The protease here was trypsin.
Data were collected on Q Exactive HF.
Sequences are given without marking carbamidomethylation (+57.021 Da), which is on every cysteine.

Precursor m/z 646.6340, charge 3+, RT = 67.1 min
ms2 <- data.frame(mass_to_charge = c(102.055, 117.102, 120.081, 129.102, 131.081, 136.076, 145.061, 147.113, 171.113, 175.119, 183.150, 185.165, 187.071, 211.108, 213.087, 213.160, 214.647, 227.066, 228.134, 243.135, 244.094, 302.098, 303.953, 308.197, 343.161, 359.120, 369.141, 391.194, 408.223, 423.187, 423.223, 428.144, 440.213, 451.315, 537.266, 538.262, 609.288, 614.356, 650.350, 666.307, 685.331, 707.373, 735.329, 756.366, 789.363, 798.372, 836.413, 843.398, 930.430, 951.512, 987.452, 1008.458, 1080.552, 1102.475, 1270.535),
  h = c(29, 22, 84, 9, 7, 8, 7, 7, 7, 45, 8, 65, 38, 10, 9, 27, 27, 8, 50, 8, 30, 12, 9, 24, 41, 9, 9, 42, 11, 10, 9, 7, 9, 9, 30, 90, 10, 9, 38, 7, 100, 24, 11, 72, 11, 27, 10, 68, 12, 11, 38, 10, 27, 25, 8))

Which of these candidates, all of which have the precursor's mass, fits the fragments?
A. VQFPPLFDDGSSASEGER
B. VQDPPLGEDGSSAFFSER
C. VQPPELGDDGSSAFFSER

VQDPPLGEDGSSAFFSER, listed as B. Match counts for b and y ions: 3 for A, 18 for B and 12 for C.

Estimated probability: 0.99
Assigned peaks: 102.055: immonium E, 120.081: immonium F, 145.061: int GS, 171.113: int LG, 175.119: y(1), 187.071: int GE, 211.108: b(2)-NH3, 213.087: int DP, 228.134: b(2), 244.094: int QD, 302.098: int GED, 308.197: int PPL, 343.161: b(3), 359.120: int GEDG, 391.194: y(3), 423.187: b(4)-NH3, 423.223: int DPPL, 440.213: b(4), 537.266: b(5), 538.262: y(4), 609.288: int PPLGED, 650.350: b(6), 685.331: y(5), 707.373: b(7), 756.366: y(6), 789.363: y(15)-H2O^2, 798.372: y(15)^2, 836.413: b(8), 843.398: y(7), 930.430: y(8), 987.452: y(9), 1008.458: b(10), 1102.475: y(10), 1270.535: y(12)-H2O